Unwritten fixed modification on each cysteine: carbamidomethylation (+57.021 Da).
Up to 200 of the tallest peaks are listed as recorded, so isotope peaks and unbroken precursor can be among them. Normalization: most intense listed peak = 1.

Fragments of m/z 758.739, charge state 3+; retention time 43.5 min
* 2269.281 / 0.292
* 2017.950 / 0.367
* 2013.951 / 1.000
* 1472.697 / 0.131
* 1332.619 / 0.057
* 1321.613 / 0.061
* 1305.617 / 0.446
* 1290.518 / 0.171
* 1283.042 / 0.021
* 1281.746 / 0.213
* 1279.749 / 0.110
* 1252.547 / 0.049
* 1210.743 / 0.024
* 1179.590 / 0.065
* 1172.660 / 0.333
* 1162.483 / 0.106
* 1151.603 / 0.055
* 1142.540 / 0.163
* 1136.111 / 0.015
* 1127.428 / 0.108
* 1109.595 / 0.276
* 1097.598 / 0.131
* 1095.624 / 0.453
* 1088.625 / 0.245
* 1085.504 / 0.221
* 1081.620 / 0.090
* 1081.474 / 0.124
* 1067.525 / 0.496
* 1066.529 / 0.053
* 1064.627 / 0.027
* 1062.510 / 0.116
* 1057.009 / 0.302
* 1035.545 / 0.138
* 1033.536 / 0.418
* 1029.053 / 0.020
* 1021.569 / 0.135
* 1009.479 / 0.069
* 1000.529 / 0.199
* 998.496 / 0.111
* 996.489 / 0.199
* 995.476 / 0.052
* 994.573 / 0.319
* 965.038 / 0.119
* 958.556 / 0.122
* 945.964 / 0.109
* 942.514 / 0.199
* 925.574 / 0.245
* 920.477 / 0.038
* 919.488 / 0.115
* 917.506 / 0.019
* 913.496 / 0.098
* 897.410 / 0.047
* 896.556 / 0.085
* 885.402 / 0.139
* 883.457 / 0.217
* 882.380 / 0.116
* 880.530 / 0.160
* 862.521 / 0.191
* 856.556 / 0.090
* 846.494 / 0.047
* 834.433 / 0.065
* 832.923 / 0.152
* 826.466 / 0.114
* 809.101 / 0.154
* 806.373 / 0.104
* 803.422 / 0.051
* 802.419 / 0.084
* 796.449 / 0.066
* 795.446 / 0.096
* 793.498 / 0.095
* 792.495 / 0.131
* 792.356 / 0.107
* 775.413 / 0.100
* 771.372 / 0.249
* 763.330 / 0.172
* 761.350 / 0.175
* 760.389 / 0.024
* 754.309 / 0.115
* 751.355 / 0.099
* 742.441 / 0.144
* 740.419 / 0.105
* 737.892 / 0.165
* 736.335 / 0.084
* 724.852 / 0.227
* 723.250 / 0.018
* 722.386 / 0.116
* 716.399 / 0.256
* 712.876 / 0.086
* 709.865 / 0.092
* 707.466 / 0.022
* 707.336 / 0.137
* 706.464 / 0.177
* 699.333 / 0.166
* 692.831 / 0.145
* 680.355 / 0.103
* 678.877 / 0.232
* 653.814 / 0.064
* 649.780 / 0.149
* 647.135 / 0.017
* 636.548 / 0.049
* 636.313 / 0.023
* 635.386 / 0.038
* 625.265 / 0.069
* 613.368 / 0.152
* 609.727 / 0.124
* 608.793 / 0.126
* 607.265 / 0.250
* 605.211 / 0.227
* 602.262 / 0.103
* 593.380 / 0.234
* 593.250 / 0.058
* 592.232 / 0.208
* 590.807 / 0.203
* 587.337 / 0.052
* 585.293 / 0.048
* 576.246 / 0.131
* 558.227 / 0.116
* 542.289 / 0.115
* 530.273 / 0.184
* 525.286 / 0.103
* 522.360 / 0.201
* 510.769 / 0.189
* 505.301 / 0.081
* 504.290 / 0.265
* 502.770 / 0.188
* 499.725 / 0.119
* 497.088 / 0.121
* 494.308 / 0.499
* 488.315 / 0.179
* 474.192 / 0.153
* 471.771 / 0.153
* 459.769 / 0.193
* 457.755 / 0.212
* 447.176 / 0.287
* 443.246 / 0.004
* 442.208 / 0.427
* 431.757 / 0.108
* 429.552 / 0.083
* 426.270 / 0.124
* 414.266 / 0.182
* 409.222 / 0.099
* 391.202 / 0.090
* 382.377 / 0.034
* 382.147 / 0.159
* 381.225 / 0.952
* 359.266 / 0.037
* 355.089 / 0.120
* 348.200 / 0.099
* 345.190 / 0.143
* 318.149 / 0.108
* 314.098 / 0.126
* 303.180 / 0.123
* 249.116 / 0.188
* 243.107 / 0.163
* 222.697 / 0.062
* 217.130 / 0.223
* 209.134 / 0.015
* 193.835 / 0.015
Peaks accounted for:
381.225,y3 +PHK
494.308,y4 +I
593.380,y5 +V
706.464,y6 +I
880.530,y8 +SS
994.573,y9 +N
1095.624,y10 +T
1279.749,y12 +AL
942.514,y17^2
391.202,b3 +KFD
995.476,b8
1066.529,b9 +A
862.521,y8-H2O
431.757,y8-H2O^2
318.149,b5-H2O^2
736.335,b6-H2O
832.923,b15-NH3^2
707.466,y6 M+1
Peptide: KFDFDTQIALTNSSIVIPHK
Est. probability: 90%
Modifications: none
Cleavages seen: 10 of 19
Source protein: Cytochrome C oxidase Cbb3 (SAMN05444388_105285, A0A1M5P9R0)
Order not shown by the fragments: K1-D3, F4-I8, P18-K20

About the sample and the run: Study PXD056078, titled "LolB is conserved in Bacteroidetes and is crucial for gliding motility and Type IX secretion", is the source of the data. Origin (species): Flavobacterium johnsoniae. The protein sample was treated with trypsin for digestion. Instrument = timsTOF Pro.